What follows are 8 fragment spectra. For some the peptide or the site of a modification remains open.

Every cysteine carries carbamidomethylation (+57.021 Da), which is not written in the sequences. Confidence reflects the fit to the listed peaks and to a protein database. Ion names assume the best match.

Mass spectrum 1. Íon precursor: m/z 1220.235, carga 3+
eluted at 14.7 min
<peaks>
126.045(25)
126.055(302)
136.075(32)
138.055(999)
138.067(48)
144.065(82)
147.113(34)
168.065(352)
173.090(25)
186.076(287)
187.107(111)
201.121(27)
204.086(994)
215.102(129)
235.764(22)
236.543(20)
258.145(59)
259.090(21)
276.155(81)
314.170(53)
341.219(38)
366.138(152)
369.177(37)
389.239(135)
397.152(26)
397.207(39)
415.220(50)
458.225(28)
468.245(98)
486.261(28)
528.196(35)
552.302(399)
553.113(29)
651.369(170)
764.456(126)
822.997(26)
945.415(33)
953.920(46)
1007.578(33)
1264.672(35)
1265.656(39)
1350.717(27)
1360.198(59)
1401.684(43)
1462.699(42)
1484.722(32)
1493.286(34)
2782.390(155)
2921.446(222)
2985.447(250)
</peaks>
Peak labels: [(147.113, "y1 +K"), (276.155, "y2 +E"), (389.239, "y3 +L"), (552.302, "y4 +Y"), (651.369, "y5 +V"), (764.456, "y6 +L"), (1264.672, "y10"), (215.102, "b2 +DV"), (314.170, "b3 +V"), (415.220, "b4 +T"), (486.261, "b5 +A"), (258.145, "y2-H2O"), (397.207, "b4-H2O"), (468.245, "b5-H2O"), (187.107, "a2"), (138.055, "HexNAc fragment oxonium"), (144.065, "HexNAc fragment oxonium"), (168.065, "HexNAc-2H2O oxonium"), (186.076, "HexNAc-H2O oxonium"), (204.086, "HexNAc oxonium"), (366.138, "HexHexNAc oxonium"), (528.196, "Hex2HexNAc oxonium"), (2782.390, "Y0"), (2985.447, "Y1"), (173.090, "TA internal"), (259.090, "EE internal"), (136.075, "imm Y")]
Interpretation: DVVTAAGDM(ox)LKDNATEEEILVYLEK plus an N-glycan near 876 Da; its composition is open, probability 0.90

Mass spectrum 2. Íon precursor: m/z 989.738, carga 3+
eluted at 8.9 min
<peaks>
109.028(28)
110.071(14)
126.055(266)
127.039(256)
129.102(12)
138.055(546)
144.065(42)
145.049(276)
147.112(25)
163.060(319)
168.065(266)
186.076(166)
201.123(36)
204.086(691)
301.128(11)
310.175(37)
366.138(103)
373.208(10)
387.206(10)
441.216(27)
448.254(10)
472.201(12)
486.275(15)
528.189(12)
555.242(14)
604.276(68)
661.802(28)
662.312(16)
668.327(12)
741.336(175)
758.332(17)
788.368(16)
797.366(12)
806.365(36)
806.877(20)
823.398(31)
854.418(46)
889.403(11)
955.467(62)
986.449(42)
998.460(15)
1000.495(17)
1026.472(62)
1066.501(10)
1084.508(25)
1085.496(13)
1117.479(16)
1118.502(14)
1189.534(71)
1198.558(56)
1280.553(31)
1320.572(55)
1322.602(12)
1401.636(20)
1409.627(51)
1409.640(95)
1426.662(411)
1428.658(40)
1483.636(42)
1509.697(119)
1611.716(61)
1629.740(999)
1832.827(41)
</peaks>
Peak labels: [(147.112, "y1 +K"), (310.175, "y2 +Y"), (441.216, "y3 +M"), (604.276, "y4 +Y"), (741.336, "y5 +H"), (854.418, "y6 +I"), (955.467, "y7 +T"), (1084.508, "y8 +E"), (1198.558, "y9 +N"), (472.201, "b4"), (823.398, "b7 +TIH"), (986.449, "b8 +Y"), (1117.479, "b9 +M"), (1280.553, "b10 +Y"), (129.102, "y1-H2O"), (1066.501, "y8-H2O"), (555.242, "b5-H2O"), (668.327, "b6-H2O"), (806.365, "b7-NH3"), (201.123, "a2"), (138.055, "HexNAc fragment oxonium"), (144.065, "HexNAc fragment oxonium"), (168.065, "HexNAc-2H2O oxonium"), (186.076, "HexNAc-H2O oxonium"), (204.086, "HexNAc oxonium"), (366.138, "HexHexNAc oxonium"), (528.189, "Hex2HexNAc oxonium"), (1426.662, "Y0"), (1629.740, "Y1"), (1832.827, "Y2"), (301.128, "HY internal"), (110.071, "imm H")]
Interpretation: DLN(HexNAc2Hex7)ETIHYMYK, probability 0.90

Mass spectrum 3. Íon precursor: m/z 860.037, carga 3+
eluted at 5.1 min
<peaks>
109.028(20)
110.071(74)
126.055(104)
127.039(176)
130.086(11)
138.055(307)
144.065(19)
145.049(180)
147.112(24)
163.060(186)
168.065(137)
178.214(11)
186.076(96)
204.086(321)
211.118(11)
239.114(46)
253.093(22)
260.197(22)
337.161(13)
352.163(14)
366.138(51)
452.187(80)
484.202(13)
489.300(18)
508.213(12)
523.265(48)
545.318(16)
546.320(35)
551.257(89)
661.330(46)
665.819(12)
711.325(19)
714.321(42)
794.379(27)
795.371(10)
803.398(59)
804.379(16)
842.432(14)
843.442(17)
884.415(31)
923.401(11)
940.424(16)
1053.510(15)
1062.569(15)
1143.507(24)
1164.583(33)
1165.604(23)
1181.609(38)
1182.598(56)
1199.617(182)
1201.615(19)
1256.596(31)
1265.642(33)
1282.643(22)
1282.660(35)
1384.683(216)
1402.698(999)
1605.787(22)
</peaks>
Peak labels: [(147.112, "y1 +K"), (260.197, "y2 +L"), (489.300, "y4 +TQ"), (1062.569, "y9"), (239.114, "b2 +HT"), (484.202, "b4 +NM"), (711.325, "b6 +NL"), (940.424, "b8 +TQ"), (1053.510, "b9 +L"), (130.086, "y1-NH3"), (523.265, "y9-NH3²⁺"), (923.401, "b8-NH3"), (211.118, "a2"), (138.055, "HexNAc fragment oxonium"), (144.065, "HexNAc fragment oxonium"), (168.065, "HexNAc-2H2O oxonium"), (186.076, "HexNAc-H2O oxonium"), (204.086, "HexNAc oxonium"), (366.138, "HexHexNAc oxonium"), (803.398, "Y2²⁺"), (884.415, "Y3²⁺"), (1199.617, "Y0"), (1402.698, "Y1"), (1605.787, "Y2"), (110.071, "imm H")]
Interpretation: HTNMN(HexNAc2Hex6)LTQLK, probability 0.90

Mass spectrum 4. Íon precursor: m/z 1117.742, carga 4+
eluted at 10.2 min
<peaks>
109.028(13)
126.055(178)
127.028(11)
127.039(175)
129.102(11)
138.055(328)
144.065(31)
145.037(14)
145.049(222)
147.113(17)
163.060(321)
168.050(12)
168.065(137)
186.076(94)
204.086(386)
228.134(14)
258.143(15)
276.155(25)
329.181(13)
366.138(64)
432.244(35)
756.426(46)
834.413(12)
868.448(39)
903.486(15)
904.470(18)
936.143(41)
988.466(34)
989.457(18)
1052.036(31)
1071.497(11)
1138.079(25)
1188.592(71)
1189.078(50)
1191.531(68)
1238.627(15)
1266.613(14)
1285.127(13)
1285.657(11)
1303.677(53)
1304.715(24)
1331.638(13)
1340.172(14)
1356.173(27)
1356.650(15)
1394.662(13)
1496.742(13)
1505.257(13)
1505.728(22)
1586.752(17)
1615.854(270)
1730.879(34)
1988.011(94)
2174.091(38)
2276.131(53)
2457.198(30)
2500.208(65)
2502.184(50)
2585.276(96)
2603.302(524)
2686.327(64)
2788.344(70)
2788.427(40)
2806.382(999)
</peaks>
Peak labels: [(147.113, "y1 +K"), (276.155, "y2 +E"), (432.244, "y4 +GV"), (756.426, "y7 +PNI"), (903.486, "y8 +F"), (1615.854, "y14"), (1730.879, "y15 +D"), (1988.011, "y17 +EK"), (1052.036, "y18²⁺ +D"), (2174.091, "y19 +A"), (1138.079, "y20²⁺ +T"), (1188.592, "y21²⁺ +T"), (228.134, "b2 +IN"), (329.181, "b3 +T"), (988.466, "b9"), (2457.198, "b22"), (129.102, "y1-H2O"), (258.143, "y2-H2O"), (138.055, "HexNAc fragment oxonium"), (144.065, "HexNAc fragment oxonium"), (168.065, "HexNAc-2H2O oxonium"), (186.076, "HexNAc-H2O oxonium"), (204.086, "HexNAc oxonium"), (366.138, "HexHexNAc oxonium"), (868.448, "Y0³⁺"), (936.143, "Y1³⁺"), (2603.302, "Y0"), (2806.382, "Y1")]
Interpretation: IN(HexNAc2Hex9)TTADEKDPTNPFRFPNIGVEK, probability 0.90

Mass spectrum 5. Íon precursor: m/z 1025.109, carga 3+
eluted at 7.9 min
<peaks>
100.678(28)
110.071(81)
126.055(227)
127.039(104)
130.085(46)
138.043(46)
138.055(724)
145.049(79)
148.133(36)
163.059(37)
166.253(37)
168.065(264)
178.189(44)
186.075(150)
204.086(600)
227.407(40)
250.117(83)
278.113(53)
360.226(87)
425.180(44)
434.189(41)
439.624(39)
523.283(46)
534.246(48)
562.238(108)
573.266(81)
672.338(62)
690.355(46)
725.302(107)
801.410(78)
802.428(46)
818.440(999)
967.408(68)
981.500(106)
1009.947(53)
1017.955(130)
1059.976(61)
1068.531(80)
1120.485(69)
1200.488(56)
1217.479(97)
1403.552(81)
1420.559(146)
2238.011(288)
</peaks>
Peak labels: [(360.226, "y3 +NVK"), (523.283, "y4 +Y"), (818.440, "y7 +PPT"), (981.500, "y8 +Y"), (1068.531, "y9 +S"), (278.113, "b2 +NY"), (425.180, "b3 +F"), (562.238, "b4 +H"), (725.302, "b5 +Y"), (967.408, "b7 +NQ"), (130.085, "y1-NH3"), (801.410, "y7-NH3"), (250.117, "a2"), (534.246, "a4"), (138.055, "HexNAc fragment oxonium"), (168.065, "HexNAc-2H2O oxonium"), (186.075, "HexNAc-H2O oxonium"), (204.086, "HexNAc oxonium"), (1017.955, "Y0²⁺"), (2238.011, "Y1"), (573.266, "PPTYN internal"), (110.071, "imm H")]
Interpretation: NYFHYNQSYPPTYNVK with an N-glycan of about 1038 Da, composition not settled, probability 0.90

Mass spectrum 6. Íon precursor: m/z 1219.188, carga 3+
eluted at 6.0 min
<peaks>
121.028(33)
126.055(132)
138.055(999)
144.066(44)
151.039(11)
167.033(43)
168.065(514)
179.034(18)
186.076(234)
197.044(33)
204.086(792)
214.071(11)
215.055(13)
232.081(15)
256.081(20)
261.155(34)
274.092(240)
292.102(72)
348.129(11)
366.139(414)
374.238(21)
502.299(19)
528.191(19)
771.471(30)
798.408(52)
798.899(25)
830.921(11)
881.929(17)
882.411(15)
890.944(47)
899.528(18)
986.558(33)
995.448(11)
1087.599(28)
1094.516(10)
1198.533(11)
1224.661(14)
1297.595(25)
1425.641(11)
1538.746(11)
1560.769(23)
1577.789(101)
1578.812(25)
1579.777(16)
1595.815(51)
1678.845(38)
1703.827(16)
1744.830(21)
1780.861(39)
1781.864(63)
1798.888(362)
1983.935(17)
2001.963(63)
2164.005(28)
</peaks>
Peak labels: [(261.155, "y2 +NK"), (374.238, "y3 +I"), (502.299, "y4 +Q"), (771.471, "y7 +GLV"), (899.528, "y9 +GA"), (986.558, "y10 +S"), (1087.599, "y11 +T"), (1224.661, "y12 +H"), (995.448, "b11"), (1094.516, "b12 +V"), (138.055, "HexNAc fragment oxonium"), (144.066, "HexNAc fragment oxonium"), (168.065, "HexNAc-2H2O oxonium"), (186.076, "HexNAc-H2O oxonium"), (204.086, "HexNAc oxonium"), (274.092, "NeuAc-H2O oxonium"), (292.102, "NeuAc oxonium"), (366.139, "HexHexNAc oxonium"), (528.191, "Hex2HexNAc oxonium"), (798.408, "Y0²⁺"), (1595.815, "Y0"), (1798.888, "Y1"), (2001.963, "Y2"), (2164.005, "Y3")]
Interpretation: EAGNHTSGAGLVQINK with an N-glycan of about 2060 Da, composition not settled, probability 0.90

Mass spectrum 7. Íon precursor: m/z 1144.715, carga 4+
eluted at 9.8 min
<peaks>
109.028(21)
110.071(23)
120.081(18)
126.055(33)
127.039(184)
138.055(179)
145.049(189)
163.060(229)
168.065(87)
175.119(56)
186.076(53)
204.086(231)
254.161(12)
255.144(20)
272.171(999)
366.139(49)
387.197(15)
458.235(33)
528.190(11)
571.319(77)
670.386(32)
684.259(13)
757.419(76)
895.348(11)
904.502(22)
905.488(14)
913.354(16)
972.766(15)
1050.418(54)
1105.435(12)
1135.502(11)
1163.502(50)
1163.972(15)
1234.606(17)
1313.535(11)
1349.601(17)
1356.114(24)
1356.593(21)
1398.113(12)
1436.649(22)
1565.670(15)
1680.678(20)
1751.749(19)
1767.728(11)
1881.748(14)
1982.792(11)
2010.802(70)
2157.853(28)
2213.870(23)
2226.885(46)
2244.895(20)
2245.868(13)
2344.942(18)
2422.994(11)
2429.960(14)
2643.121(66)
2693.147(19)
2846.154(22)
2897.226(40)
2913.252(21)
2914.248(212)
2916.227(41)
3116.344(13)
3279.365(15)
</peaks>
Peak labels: none
Interpretation: no reliable match

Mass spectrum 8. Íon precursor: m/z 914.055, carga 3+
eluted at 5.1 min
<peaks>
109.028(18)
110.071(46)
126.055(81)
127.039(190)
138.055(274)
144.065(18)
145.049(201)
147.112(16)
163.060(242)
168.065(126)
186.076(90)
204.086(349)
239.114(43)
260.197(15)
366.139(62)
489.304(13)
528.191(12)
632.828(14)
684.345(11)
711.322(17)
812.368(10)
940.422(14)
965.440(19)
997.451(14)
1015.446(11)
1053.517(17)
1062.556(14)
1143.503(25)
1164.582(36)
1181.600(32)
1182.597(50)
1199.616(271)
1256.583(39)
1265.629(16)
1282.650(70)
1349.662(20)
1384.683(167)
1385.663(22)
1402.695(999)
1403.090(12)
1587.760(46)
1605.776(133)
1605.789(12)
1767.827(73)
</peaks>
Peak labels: [(147.112, "y1 +K"), (260.197, "y2 +L"), (489.304, "y4 +TQ"), (1062.556, "y9"), (239.114, "b2 +HT"), (711.322, "b6"), (812.368, "b7 +T"), (940.422, "b8 +Q"), (1053.517, "b9 +L"), (138.055, "HexNAc fragment oxonium"), (144.065, "HexNAc fragment oxonium"), (168.065, "HexNAc-2H2O oxonium"), (186.076, "HexNAc-H2O oxonium"), (204.086, "HexNAc oxonium"), (366.139, "HexHexNAc oxonium"), (528.191, "Hex2HexNAc oxonium"), (965.440, "Y4²⁺"), (1199.616, "Y0"), (1402.695, "Y1"), (1605.776, "Y2"), (1767.827, "Y3"), (110.071, "imm H")]
Interpretation: HTNMN(HexNAc2Hex7)LTQLK, probability 0.90

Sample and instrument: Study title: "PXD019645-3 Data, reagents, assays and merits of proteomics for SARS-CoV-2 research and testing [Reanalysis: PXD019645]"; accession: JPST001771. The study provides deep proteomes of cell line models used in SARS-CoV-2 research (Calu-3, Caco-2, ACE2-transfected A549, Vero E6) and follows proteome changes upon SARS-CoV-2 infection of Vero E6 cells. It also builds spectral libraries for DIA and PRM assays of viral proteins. Protease: trypsin. Data were collected on Orbitrap Fusion Lumos.